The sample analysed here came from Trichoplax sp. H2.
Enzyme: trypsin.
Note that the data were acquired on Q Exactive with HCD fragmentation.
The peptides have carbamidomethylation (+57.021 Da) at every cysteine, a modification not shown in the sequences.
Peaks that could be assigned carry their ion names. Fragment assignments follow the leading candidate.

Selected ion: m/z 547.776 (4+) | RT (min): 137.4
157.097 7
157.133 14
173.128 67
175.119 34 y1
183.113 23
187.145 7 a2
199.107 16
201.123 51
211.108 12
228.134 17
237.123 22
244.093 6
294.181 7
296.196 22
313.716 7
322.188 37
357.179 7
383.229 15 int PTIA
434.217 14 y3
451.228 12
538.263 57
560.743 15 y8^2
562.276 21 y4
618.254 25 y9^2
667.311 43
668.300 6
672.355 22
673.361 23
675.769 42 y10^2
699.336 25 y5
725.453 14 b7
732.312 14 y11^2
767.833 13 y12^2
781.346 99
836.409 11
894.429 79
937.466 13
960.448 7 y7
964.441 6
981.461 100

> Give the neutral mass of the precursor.
Using (m/z − 1.00728) × 4, the mass is 2187.075 Da.

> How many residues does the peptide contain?
Number of residues: 18.

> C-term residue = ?
Arginine, symbol R.

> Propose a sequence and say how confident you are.
ITKPTIAIDDCNFHQCVR (0.90)

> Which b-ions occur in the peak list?
b7.